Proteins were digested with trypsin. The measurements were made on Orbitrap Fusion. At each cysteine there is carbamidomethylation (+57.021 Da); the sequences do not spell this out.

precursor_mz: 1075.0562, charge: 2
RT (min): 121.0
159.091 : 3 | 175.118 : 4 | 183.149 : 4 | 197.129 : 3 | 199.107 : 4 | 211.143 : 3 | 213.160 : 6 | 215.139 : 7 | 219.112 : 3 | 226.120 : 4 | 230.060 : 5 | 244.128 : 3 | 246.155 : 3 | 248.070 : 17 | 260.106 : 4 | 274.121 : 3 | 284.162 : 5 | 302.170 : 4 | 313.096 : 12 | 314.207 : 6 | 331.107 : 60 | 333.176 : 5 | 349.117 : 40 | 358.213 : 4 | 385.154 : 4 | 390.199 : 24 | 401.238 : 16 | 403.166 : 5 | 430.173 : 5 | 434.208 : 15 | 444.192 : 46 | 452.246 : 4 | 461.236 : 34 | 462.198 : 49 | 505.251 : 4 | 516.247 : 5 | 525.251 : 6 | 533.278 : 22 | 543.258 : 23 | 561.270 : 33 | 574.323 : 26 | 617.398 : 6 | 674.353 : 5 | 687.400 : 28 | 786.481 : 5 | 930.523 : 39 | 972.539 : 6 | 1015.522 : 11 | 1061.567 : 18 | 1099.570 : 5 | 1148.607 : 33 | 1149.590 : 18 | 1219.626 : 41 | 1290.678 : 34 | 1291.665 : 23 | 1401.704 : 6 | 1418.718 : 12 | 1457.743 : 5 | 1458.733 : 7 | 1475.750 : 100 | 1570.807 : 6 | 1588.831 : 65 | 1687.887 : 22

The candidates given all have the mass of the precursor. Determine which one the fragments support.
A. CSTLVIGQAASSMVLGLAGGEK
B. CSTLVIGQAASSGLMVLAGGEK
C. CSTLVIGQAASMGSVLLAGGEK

Best fit: C
Matching the b and y ions to the spectrum gives 17 for A, 17 for B and 20 for C.

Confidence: 99%
Assignments: {"internal TL-H2O": 197.129, "internal LV": 213.160, "internal TL": 215.139, "internal GSV-H2O": 226.120, "b(2)-H2O": 230.060, "internal GSV": 244.128, "b(2)": 248.070, "internal STL-H2O": 284.162, "internal STL": 302.170, "internal TLV": 314.207, "b(3)-H2O": 331.107, "y(3)": 333.176, "b(3)": 349.117, "y(4)": 390.199, "internal STLV": 401.238, "a(4)": 434.208, "b(4)-H2O": 444.192, "y(5)": 461.236, "b(4)": 462.198, "a(5)": 533.278, "b(5)-H2O": 543.258, "b(5)": 561.270, "y(6)": 574.323, "b(6)": 674.353, "y(7)": 687.400, "y(8)": 786.481, "y(10)": 930.523, "y(11)": 1061.567, "y(12)": 1148.607, "y(13)": 1219.626, "y(14)": 1290.678, "y(15)-NH3": 1401.704, "y(15)": 1418.718, "y(16)-H2O": 1457.743, "y(16)-NH3": 1458.733, "y(16)": 1475.750, "y(17)-H2O": 1570.807, "y(17)": 1588.831, "y(18)": 1687.887}